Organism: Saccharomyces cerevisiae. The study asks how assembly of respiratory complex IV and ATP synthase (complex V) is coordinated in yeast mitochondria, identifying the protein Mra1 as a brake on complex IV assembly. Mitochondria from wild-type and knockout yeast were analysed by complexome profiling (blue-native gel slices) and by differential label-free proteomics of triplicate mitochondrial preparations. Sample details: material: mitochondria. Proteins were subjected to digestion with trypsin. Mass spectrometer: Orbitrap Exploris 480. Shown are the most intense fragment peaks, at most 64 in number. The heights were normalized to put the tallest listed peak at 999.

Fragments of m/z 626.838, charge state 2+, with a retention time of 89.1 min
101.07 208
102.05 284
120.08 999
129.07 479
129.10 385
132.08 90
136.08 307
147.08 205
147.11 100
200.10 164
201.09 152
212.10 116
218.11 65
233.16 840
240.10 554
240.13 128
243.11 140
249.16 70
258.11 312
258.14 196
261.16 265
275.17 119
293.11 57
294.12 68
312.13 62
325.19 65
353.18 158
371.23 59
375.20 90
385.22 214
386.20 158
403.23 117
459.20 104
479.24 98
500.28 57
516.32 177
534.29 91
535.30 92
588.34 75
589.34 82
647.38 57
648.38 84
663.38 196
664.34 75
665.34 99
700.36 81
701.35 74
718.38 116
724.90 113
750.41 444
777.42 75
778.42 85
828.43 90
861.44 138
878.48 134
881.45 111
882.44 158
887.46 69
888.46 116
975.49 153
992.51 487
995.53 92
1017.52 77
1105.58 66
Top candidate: FLNQSFIQQK
Confidence: almost certain, 99%
Molecular formula: C58H89N15O16
Monoisotopic mass: 1251.6612 Da
Backbone bonds with an ion: 9 of 9
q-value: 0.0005
Neutral mass: 1251.661 Da
Order not fixed by the main ion series: none
Annotation:
- Q immonium, 101.07
- F immonium, 120.08
- y1-H2O, 129.10
- y1, 147.11
- a2, 233.16
- int. NQ, 243.11
- y2-NH3, 258.14
- b2, 261.16
- y2, 275.17
- b3, 375.20
- y3-H2O, 385.22
- y3-NH3, 386.20
- y3, 403.23
- y4, 516.32
- y5, 663.38
- y6, 750.41
- y7-NH3, 861.44
- y7, 878.48
- y8-NH3, 975.49
- y8, 992.51
- y9, 1105.58